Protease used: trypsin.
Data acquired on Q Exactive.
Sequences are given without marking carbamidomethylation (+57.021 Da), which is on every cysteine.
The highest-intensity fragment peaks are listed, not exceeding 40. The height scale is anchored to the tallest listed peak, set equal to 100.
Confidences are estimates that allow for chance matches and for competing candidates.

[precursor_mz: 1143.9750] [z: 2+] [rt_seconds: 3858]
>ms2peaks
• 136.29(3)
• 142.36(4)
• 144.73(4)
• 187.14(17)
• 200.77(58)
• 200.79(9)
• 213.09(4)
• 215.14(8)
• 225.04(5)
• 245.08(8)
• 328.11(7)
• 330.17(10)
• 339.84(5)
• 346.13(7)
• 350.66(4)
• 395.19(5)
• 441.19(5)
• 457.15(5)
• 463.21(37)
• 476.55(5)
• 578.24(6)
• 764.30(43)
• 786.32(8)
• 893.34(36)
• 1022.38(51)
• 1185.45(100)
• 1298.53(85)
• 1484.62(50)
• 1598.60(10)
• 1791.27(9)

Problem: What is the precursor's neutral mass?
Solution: Mass (neutral) 2285.935 Da, computed as (m/z − 1.00728) × 2.

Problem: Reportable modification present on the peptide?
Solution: No, nothing to report.

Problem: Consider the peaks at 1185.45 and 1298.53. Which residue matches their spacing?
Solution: The gap amounts to 113.08; the matching residue is leucine or isoleucine (L/I) at residue mass 113.08.

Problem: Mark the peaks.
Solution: y3+ +CQR = 463.21, y4+ +D = 578.24, y6+ +GE = 764.30, y7+ +E = 893.34, y8+ +E = 1022.38, y9+ +Y = 1185.45, y10+ +L = 1298.53, y11+ +W = 1484.62, b2+ +TL = 215.14, b3+ +D = 330.17, b7-NH3+ = 786.32, a2+ = 187.14, internal DE = 245.08, internal DET-H2O = 328.11, internal DET = 346.13

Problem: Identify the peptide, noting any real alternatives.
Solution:
#1 TLDETENWLYEEGEDCQR | 99%

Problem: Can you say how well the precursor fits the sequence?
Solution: Calculated m/z: 1143.9764; error: -1.2 ppm.

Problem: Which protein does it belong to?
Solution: Heat shock 70 kDa protein 4 isoform X1 (LOC408706, A0A7M7R918), residues 681 to 698 (not unique: other genes encoding it, 1).

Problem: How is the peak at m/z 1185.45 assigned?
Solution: You are looking at y9+ at m/z 1185.45, which corresponds to the last 9 residues (YEEGEDCQR), charge 1+.

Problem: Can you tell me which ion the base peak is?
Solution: The peak at m/z 1185.45 comes from y9+, that is, the last 9 residues (YEEGEDCQR), charge 1+.